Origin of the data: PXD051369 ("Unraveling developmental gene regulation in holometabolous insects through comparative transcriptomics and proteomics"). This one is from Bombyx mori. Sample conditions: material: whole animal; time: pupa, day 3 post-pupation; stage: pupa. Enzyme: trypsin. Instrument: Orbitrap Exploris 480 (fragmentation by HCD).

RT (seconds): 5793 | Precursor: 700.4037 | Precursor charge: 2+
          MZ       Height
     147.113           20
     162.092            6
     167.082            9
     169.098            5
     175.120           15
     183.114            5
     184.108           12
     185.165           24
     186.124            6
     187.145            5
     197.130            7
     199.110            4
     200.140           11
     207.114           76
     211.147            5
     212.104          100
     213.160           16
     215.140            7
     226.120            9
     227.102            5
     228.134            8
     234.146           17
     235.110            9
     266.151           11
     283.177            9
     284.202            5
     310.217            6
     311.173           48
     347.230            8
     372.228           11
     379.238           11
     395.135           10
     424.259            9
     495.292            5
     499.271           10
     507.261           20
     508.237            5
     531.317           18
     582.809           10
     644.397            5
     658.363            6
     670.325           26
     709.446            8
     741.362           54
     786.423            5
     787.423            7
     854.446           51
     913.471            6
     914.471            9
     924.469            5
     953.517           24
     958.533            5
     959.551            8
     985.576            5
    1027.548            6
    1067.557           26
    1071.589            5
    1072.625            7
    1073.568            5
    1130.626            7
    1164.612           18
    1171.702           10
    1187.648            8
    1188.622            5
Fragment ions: 185.165 a2 | 147.113 y1 | 531.317 y5 | 213.160 b2 | 379.238 y7^2 | 347.230 y3 | 1187.648 y11 | 284.202 b3 | 644.397 y6 | 985.576 y9
Candidate sequences: {"LVAMNNLLPSSIK": "90%"}
Modifications: none
Elemental formula: C62H110N16O18S
Theoretical neutral mass: 1398.7905 Da
Error: +1.7 ppm
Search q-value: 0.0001
Precursor neutral mass: 1398.793 Da
Order taken from the database: L1-V2, P9-S10, S11-I12
Probably co-isolated: SFPNVLAYC(cam)ISK (2+, m/z 699.86): 234.146 y2 | 235.110 b2 | 507.261 y4 | 658.363 b6 | 670.325 y5 | 741.362 y6 | 854.446 y7 | 953.517 y8 | 1067.557 y9 | 1164.612 y10